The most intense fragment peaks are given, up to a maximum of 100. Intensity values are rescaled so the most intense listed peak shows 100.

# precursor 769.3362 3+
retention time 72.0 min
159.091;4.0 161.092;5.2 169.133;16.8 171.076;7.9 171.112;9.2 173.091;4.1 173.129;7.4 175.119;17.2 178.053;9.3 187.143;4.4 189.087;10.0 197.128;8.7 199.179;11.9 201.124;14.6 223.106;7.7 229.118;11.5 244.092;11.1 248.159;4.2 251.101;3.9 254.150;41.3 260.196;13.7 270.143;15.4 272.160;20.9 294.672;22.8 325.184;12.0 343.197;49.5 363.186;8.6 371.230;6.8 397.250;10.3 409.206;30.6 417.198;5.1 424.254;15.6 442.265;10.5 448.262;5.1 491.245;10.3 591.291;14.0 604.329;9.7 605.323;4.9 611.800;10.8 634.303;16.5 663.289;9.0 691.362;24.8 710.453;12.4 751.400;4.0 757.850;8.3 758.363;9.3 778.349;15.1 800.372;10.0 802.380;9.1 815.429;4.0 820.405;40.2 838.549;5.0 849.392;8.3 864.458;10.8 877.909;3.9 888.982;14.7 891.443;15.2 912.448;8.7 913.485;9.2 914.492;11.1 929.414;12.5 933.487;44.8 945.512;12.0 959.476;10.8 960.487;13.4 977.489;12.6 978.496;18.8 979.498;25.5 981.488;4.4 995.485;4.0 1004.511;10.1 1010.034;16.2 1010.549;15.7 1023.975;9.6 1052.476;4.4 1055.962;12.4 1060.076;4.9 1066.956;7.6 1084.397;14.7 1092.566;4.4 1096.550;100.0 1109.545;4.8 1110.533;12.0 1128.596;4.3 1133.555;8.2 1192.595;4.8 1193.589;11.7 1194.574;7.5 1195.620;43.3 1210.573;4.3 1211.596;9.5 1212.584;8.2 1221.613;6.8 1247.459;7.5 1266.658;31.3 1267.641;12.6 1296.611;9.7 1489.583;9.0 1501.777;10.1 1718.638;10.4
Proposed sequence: C[+39.9949]FDETRYEYLEGGDRWAR
Certainty: 35%
Competing matches: none close
Identified fragments:
175.119: y1 +R
294.672: y4^2+ +RWA
409.206: y7^2+ +GGD
611.800: y10^2+ +YLE
757.850: y12^2+ +YE
634.303: y15^3+ +ETR
1084.397: b8
1247.459: b9 +Y
1489.583: b11 +LE
1718.638: b14 +GGD
800.372: y7-17
929.414: y8-17
877.909: y14-17^2+
159.091: imm. W

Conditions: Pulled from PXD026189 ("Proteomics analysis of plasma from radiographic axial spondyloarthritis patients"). The sample derives from Homo sapiens. Sample conditions: material: depleted plasma; treatment: adalimumab; clinical group: axial spondyloarthritis, non-responder. Proteins were proteolysed with trypsin. Instrument | Q Exactive HF.